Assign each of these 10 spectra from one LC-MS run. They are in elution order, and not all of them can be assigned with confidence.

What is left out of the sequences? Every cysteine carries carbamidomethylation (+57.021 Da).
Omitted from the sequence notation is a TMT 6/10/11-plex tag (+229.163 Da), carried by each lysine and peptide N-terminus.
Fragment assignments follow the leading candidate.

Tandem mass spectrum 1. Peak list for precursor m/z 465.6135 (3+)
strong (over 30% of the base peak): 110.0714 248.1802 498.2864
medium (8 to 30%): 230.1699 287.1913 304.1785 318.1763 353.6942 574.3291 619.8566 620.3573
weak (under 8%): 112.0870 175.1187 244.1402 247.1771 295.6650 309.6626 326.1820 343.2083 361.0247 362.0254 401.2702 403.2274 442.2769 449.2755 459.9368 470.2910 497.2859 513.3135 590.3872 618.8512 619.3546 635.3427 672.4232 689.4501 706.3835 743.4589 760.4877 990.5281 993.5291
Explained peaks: y1+ +R = 175.12, y3+ +PA = 343.21, b1+ +G = 287.19, b8++ = 574.33, y3-NH3+ = 326.18, R-NH3 immonium = 112.09, whole tag = 230.17
Interpretation: GPRAPWRPAR as its M+2 isotope
How sure: 0.25
Other candidates: MNASREVK as its M+2 isotope (prob. 0.25); another sequence or form (prob. 0.50)
Another sequence also explains some of the peaks.

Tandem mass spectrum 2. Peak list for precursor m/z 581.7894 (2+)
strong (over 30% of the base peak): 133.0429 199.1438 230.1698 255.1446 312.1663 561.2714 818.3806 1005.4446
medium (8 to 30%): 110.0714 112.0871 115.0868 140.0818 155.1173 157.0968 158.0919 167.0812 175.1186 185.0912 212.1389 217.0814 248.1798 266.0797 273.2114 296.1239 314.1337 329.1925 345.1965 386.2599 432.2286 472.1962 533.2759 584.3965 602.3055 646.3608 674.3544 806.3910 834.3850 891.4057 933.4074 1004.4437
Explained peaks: y1+ +R = 175.12, y3+ +GP = 329.19, y5+ +LC = 602.31, y7+ +SE = 818.38, b1+ +D = 345.20, b2+ +S = 432.23, b3+ +E = 561.27, b4+ +L = 674.35, b5+ +C = 834.39, b6+ +G = 891.41, y1-NH3+ = 158.09, y2-NH3+ = 255.14, y3-NH3+ = 312.17, y4-NH3+ = 472.20, a3+ = 533.28, a4+ = 646.36, a5+ = 806.39, int(SE) = 217.08, R-NH3 immonium = 112.09, C(cam) immonium = 133.04, whole tag = 230.17
Interpretation: DSELCGPR
How sure: 0.99

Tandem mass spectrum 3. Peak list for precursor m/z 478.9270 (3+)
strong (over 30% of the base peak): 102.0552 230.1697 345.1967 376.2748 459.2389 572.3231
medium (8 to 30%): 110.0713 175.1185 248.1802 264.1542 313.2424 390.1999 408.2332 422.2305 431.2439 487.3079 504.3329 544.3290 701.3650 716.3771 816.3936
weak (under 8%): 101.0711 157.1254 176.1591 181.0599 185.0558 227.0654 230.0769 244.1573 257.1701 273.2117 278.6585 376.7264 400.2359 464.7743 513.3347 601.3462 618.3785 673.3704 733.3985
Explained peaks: y1+ +K = 376.27, y2+ +Q = 504.33, y3+ +N = 618.38, y4+ +D = 733.40, b1+ +D = 345.20, b2+ +N = 459.24, b3+ +L = 572.32, b4+ +E = 701.37, b5+ +D = 816.39, y2-NH3+ = 487.31, y2-NH3++ = 244.16, y3-NH3+ = 601.35, y4-NH3+ = 716.38, a2+ = 431.24, a3+ = 544.33, a4+ = 673.37, int(DN) = 230.08, Q immonium = 101.07, E immonium = 102.06, whole tag = 230.17
Interpretation: DNLEDNQK as its M+1 isotope
How sure: 0.99

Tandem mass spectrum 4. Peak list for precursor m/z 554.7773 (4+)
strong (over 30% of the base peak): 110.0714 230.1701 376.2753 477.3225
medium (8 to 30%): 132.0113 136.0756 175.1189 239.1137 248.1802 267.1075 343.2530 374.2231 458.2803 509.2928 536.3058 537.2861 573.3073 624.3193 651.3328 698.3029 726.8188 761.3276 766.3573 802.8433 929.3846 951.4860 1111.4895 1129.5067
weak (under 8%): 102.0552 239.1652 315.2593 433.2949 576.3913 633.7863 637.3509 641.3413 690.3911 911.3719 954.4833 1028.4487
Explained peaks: no ion series assigned
Interpretation: no reliable match

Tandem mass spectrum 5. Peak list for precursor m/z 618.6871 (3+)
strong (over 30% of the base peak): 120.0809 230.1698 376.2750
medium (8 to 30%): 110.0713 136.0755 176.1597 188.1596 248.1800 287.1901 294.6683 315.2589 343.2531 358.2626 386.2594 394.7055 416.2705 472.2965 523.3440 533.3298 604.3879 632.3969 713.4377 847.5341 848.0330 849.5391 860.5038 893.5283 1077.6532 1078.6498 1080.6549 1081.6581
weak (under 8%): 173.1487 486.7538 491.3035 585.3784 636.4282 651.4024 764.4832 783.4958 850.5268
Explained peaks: y1+ +K = 376.28, y2+ +F = 523.34, y3+ +L = 636.43, y4+ +F = 783.50, b3++ +RSD = 294.67, b5++ +AE = 394.71, b7++ +PS = 486.75, y1-H2O+ = 358.26, F immonium = 120.08, whole tag = 230.17
Interpretation: RSDAEPSVFLFK
How sure: 0.99

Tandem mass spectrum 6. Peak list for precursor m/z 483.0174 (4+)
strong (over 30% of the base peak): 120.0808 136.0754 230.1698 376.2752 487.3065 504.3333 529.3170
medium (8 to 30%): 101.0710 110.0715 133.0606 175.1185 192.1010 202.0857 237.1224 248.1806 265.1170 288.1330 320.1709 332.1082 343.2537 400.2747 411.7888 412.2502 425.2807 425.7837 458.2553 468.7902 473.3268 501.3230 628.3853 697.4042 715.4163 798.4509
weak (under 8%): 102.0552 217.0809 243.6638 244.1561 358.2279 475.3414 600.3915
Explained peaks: y1+ +K = 376.28, y2+ +Q = 504.33, b1+ +L = 343.25, b2+ +G = 400.27, b3+ +E = 529.32, b4+ +V = 628.39, b5+ +S = 715.42, y2-NH3+ = 487.31, y2-NH3++ = 244.16, y3-NH3+ = 600.39, b5-H2O+ = 697.40, b6-H2O+ = 798.45, a3+ = 501.32, int(TD) = 217.08, int(TY-CO) = 237.12, int(TY) = 265.12, int(TDD) = 332.11, Q immonium = 101.07, E immonium = 102.06, Y immonium = 136.08, whole tag = 230.17
Interpretation: LGEVSTYTDDLQK as its M+2 isotope
How sure: 0.99

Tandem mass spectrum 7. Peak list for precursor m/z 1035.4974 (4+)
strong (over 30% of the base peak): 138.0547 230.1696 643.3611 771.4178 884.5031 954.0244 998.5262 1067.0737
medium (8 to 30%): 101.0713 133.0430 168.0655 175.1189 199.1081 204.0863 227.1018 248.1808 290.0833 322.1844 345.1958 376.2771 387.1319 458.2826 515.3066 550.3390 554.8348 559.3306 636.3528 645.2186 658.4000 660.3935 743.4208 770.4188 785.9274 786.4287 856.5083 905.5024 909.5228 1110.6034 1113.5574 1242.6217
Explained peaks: y1+ +R = 175.12, y4+ +YLV = 550.34, y8+ = 998.53, y9+ +N[Deamidated] = 1113.56, y13++ = 905.50, y14++ +P = 954.02, y14+++ = 636.35, y16++ +PE = 1067.07, b1+ +D = 345.20, b2+ +I = 458.28, b3+ +G = 515.31, b4+ +Q = 643.36, b5+ +Q = 771.42, b6+ +L = 884.50, b8+ +PE = 1110.60, a5+ = 743.42, a6+ = 856.51, int(PE-CO) = 199.11, int(PE) = 227.10, int(PEC) = 387.13, int(PECEE) = 645.22, int(PPKIEN[Deamidated]) = 909.52, Q immonium = 101.07, C(cam) immonium = 133.04, whole tag = 230.17
Interpretation: DIGQQLPECEEDDSCPEPPKIEN[Deamidated]GYVEYLVR as its M+1 isotope
How sure: 0.90

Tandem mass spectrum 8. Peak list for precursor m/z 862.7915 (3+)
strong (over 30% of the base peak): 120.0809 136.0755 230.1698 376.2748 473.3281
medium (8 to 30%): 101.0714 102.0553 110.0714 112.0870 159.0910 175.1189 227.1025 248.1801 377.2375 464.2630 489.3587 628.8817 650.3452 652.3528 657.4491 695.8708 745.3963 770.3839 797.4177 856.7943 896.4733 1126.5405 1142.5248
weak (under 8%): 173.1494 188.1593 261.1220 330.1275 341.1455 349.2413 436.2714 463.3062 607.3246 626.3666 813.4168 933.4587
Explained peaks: no ion series assigned
Interpretation: unknown

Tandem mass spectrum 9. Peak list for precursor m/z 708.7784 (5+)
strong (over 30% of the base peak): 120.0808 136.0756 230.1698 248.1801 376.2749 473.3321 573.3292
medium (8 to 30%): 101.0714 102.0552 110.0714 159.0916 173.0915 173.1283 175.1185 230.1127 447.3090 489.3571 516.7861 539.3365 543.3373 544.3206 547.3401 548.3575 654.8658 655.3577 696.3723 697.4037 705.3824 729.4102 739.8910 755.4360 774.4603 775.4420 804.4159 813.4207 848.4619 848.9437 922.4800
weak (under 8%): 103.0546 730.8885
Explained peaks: y1+ +K = 376.27, y2+ +A = 447.31, y3+ +T = 548.36, y5+ +PE = 774.46, y8++ +FKD = 697.40, b5+ = 848.46, b7++ +LA = 516.79, b8++ +L = 573.33, b9++ +Y = 654.87, b10++ +T = 705.38, b12++ +SE = 813.42, b13++ +A = 848.94, b14++ +F = 922.48, b10-H2O++ = 696.37, b11-H2O++ = 739.89, b12-H2O++ = 804.42, int(TA) = 173.09, E immonium = 102.06, F immonium = 120.08, Y immonium = 136.08, whole tag = 230.17
Interpretation: FREDALALYTSEAFSTNFKDPETAK as its M+1 isotope
How sure: 0.95

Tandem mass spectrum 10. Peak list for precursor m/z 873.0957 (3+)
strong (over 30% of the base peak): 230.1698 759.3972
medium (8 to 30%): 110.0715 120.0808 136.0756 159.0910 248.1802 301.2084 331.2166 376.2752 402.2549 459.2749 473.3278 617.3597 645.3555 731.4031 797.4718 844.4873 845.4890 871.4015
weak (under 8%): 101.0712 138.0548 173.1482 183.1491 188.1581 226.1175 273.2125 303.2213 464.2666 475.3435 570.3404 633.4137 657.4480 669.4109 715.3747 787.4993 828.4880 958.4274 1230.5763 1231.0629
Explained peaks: y1+ +K = 376.28, y2+ +V = 475.34, b1+ +A = 301.21, b2+ +Y = 464.27, b5+ +YED = 871.40, b6+ +S = 958.43, a1+ = 273.21, Q immonium = 101.07, F immonium = 120.08, Y immonium = 136.08, whole tag = 230.17
Interpretation: AYYEDSPQQVFSAEFEVK and a sodium ion in place of a proton (+21.982 Da), position not fixed by the fragments
How sure: 0.40
Other candidates: another sequence or form (prob. 0.60)

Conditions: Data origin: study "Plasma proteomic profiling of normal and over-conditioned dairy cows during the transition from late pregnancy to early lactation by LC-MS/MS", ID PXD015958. The sample originates from Bos taurus. Sample conditions: strain: Holstein; material: blood plasma. Proteins were digested with trypsin. These spectra were measured on Q Exactive Plus.